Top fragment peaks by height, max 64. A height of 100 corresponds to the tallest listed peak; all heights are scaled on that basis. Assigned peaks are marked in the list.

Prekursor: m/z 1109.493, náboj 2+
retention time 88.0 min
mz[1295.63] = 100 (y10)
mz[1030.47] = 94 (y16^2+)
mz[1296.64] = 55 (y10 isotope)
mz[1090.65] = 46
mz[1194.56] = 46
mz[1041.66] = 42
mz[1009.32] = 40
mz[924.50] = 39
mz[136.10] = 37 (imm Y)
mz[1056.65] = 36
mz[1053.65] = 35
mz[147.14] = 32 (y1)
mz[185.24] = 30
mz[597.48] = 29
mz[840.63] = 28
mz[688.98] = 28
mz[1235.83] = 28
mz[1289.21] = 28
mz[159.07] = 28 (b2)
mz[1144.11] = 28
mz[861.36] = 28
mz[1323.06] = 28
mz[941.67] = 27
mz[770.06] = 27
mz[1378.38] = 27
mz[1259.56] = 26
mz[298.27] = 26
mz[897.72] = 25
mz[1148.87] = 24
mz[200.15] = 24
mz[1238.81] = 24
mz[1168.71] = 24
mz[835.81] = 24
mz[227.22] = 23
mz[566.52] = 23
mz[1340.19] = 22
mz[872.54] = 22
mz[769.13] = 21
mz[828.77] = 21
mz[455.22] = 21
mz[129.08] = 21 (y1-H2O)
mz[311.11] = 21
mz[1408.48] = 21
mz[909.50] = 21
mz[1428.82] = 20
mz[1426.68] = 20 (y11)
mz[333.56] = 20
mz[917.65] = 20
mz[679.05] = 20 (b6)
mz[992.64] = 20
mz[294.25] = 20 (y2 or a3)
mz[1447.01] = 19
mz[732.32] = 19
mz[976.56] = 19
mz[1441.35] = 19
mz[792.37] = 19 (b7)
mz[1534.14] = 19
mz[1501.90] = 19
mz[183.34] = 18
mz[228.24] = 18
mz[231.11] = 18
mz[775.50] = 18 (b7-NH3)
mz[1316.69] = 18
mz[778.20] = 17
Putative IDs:
1) SAYENNLMPYTNYTFDFK	90%
Modified residues: none | Monoisotopic mass: 2216.9725 Da | Cleavages seen: 5 of 17 | Order not shown by the fragments: S1-A2, Y3-N6, P9-F17

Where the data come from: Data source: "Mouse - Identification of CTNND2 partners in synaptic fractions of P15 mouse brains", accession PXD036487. Sample source (organism): Mus musculus. Protein digestion was performed with trypsin. Mass spectrometer: Orbitrap Fusion. Fragmentation method: HCD. Fragment tolerance: 0.5 m/z.